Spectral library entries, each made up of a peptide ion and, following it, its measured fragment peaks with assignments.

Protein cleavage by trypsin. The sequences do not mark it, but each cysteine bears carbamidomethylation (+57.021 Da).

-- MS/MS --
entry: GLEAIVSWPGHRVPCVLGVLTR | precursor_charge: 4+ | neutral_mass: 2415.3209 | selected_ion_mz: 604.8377
MZ & Intensity & annotation \\
101.071 & 8 &  \\
102.055 & 8 & immonium E \\
110.072 & 11 & immonium H \\
120.081 & 30 &  \\
129.102 & 23 &  \\
130.086 & 7 &  \\
136.076 & 19 &  \\
143.118 & 62 & a2 \\
147.113 & 13 &  \\
157.133 & 18 & AI-CO internal \\
159.091 & 19 & immonium W \\
169.134 & 5 & VP-CO internal \\
171.113 & 26 & b2 \\
175.119 & 18 & y1 \\
183.113 & 4 &  \\
185.128 & 15 & AI internal \\
185.165 & 8 & IV-CO internal \\
187.144 & 6 & LT-CO internal \\
197.128 & 8 & VP internal \\
199.108 & 6 &  \\
199.181 & 5 &  \\
201.087 & 11 & EA internal \\
201.123 & 17 &  \\
211.144 & 5 &  \\
213.160 & 5 & IV internal \\
215.098 & 14 &  \\
215.139 & 11 & LT internal \\
216.098 & 6 &  \\
229.118 & 6 &  \\
233.165 & 4 &  \\
243.134 & 8 & LE internal \\
260.197 & 5 &  \\
300.155 & 9 & b3 \\
314.171 & 9 & LEA internal \\
344.194 & 5 &  \\
345.178 & 5 &  \\
362.205 & 6 &  \\
371.191 & 9 & b4 \\
433.242 & 5 &  \\
448.177 & 5 &  \\
448.679 & 5 &  \\
459.224 & 5 &  \\
520.965 & 8 & y14+++ \\
521.298 & 17 &  \\
541.346 & 5 &  \\
545.341 & 12 & y5 \\
577.315 & 7 &  \\
587.322 & 17 &  \\
645.358 & 5 &  \\
658.425 & 7 & y6 \\
684.318 & 5 &  \\
700.410 & 5 &  \\
732.417 & 10 & y13++ \\
772.434 & 8 & y14-NH3++ \\
780.942 & 100 & y14++ \\
797.405 & 6 &  \\
821.950 & 6 &  \\
873.982 & 11 & y15++ \\
912.429 & 9 &  \\
917.497 & 33 & y16++ \\
967.032 & 18 & y17++ \\
967.535 & 26 & y17++ isotope \\
1014.576 & 5 & y9 \\
1025.510 & 8 &  \\
Conf.: 99%

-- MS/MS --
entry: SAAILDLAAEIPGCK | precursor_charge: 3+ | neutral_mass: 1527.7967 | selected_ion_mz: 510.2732
MZ & Intensity & annotation \\
101.071 & 6 &  \\
102.055 & 3 & immonium E \\
120.081 & 3 &  \\
128.107 & 3 &  \\
129.102 & 8 & y1-H2O \\
130.086 & 2 & y1-NH3 \\
131.081 & 16 & a2 \\
147.112 & 4 & y1 \\
157.133 & 7 &  \\
159.076 & 12 & b2 \\
173.128 & 100 &  \\
185.128 & 5 &  \\
185.165 & 2 &  \\
199.180 & 7 &  \\
201.087 & 6 &  \\
201.123 & 34 &  \\
204.134 & 6 &  \\
215.139 & 3 &  \\
227.175 & 5 &  \\
229.118 & 4 &  \\
230.113 & 14 & b3 \\
231.112 & 8 & y4++ \\
242.149 & 7 &  \\
256.165 & 2 & AAI internal \\
272.124 & 3 & AAE internal \\
287.117 & 4 &  \\
300.154 & 4 & DLA internal \\
307.143 & 12 & y2 \\
314.206 & 5 &  \\
315.111 & 13 & PGC internal \\
315.202 & 6 & a4 \\
325.186 & 3 & b4-H2O \\
333.122 & 5 &  \\
342.200 & 6 & ILD internal \\
343.196 & 10 & b4 \\
351.202 & 17 &  \\
355.233 & 19 &  \\
364.164 & 13 & y3 \\
371.192 & 3 & DLAA internal \\
413.239 & 6 & AILD internal \\
440.213 & 2 &  \\
443.206 & 4 & y4-H2O \\
456.281 & 4 & b5 \\
458.222 & 3 &  \\
461.216 & 90 & y4 \\
464.286 & 9 &  \\
468.315 & 3 &  \\
484.275 & 3 &  \\
553.298 & 6 & b6-H2O \\
571.307 & 10 & b6 \\
574.297 & 13 & y5 \\
575.313 & 6 &  \\
592.344 & 11 &  \\
624.335 & 2 &  \\
634.297 & 2 &  \\
642.343 & 3 &  \\
666.380 & 3 & b7-H2O \\
684.396 & 4 & b7 \\
703.342 & 6 & y6 \\
705.427 & 16 &  \\
755.428 & 4 & b8 \\
774.378 & 11 & y7 \\
818.511 & 37 &  \\
845.419 & 6 & y8 \\
Conf.: 99%

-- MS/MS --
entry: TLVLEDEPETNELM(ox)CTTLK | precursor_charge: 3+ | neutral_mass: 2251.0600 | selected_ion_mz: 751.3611
MZ & Intensity & annotation \\
102.055 & 6 & immonium E \\
120.081 & 21 &  \\
129.102 & 68 & y1-H2O \\
130.086 & 5 & y1-NH3 \\
136.076 & 27 &  \\
143.118 & 12 &  \\
147.113 & 26 & y1 \\
171.113 & 11 &  \\
185.165 & 18 & LV-CO internal \\
187.144 & 100 & a2 \\
200.138 & 8 &  \\
213.160 & 30 & LV internal \\
214.299 & 33 &  \\
214.312 & 9 &  \\
215.139 & 97 & b2 \\
226.119 & 10 &  \\
227.103 & 18 & EP internal \\
229.093 & 16 &  \\
244.165 & 20 &  \\
245.077 & 12 & ED internal \\
260.197 & 9 & y2 \\
283.143 & 11 &  \\
285.155 & 19 &  \\
314.207 & 36 & b3 \\
358.160 & 11 & LED internal \\
372.223 & 14 &  \\
392.156 & 20 &  \\
462.291 & 6 & y4 \\
487.203 & 9 & LEDE internal \\
571.236 & 12 & PETNE internal \\
596.758 & 14 &  \\
622.323 & 27 & y5 \\
678.336 & 5 &  \\
694.835 & 5 & y12-CH4SO++ \\
705.357 & 15 & y6-CH4SO \\
717.832 & 10 & y12-H2O++ \\
718.324 & 22 & y12-NH3++ \\
726.837 & 21 & y12++ \\
769.357 & 40 & y6 \\
800.404 & 13 & b7 \\
818.443 & 16 & y7-CH4SO \\
825.409 & 9 &  \\
828.409 & 13 &  \\
882.442 & 29 & y7 \\
908.914 & 15 &  \\
920.452 & 13 &  \\
926.457 & 11 &  \\
947.486 & 12 & y8-CH4SO \\
964.432 & 6 &  \\
972.949 & 11 &  \\
997.495 & 26 &  \\
1011.483 & 16 & y8 \\
1012.994 & 22 &  \\
1061.524 & 9 & y9-CH4SO \\
1103.611 & 17 &  \\
1104.603 & 18 &  \\
1110.576 & 10 &  \\
1125.522 & 16 & y9 \\
1192.517 & 16 &  \\
1226.568 & 11 & y10 \\
1240.544 & 10 &  \\
1388.667 & 5 & y12-CH4SO \\
1452.677 & 6 & y12 \\
1453.677 & 10 & y12 isotope \\
Conf.: 99%

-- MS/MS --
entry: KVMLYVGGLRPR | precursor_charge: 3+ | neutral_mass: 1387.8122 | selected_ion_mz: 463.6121
MZ & Intensity & annotation \\
101.071 & 4 &  \\
110.071 & 6 &  \\
120.081 & 25 &  \\
129.102 & 83 &  \\
130.086 & 14 &  \\
136.075 & 19 & immonium Y \\
143.118 & 4 &  \\
147.112 & 52 &  \\
157.133 & 43 &  \\
173.128 & 7 &  \\
175.119 & 15 & y1 \\
177.102 & 13 &  \\
183.113 & 4 &  \\
183.149 & 16 &  \\
185.128 & 13 &  \\
185.165 & 8 &  \\
197.128 & 4 &  \\
201.123 & 12 &  \\
203.121 & 6 &  \\
205.097 & 28 &  \\
211.144 & 4 & b2-NH3 \\
215.238 & 6 &  \\
217.082 & 4 &  \\
217.137 & 15 &  \\
219.149 & 7 &  \\
228.170 & 4 & b2 \\
231.116 & 8 &  \\
233.164 & 5 &  \\
235.144 & 5 &  \\
242.186 & 8 &  \\
245.131 & 11 &  \\
249.159 & 5 &  \\
260.196 & 55 &  \\
272.171 & 9 & y2 \\
277.154 & 5 &  \\
318.180 & 11 & b5++ \\
344.199 & 5 & VML internal \\
349.150 & 11 &  \\
360.028 & 5 &  \\
377.736 & 7 & y7++ \\
385.255 & 8 &  \\
407.264 & 5 &  \\
408.194 & 5 & MLY internal \\
457.935 & 5 & prec-NH3+++ \\
459.268 & 23 & y8++ \\
496.218 & 7 &  \\
500.280 & 7 &  \\
515.810 & 28 & y9++ \\
516.242 & 5 &  \\
536.783 & 12 &  \\
563.329 & 4 &  \\
581.330 & 100 & y10++ \\
628.377 & 5 &  \\
630.864 & 55 & y11++ \\
635.856 & 7 &  \\
638.372 & 13 & y6-NH3 \\
655.398 & 14 & y6 \\
680.372 & 9 &  \\
698.322 & 5 &  \\
737.442 & 8 & y7-NH3 \\
741.391 & 34 &  \\
754.466 & 9 & y7 \\
900.501 & 8 & y8-NH3 \\
917.530 & 8 & y8 \\
Conf.: 99%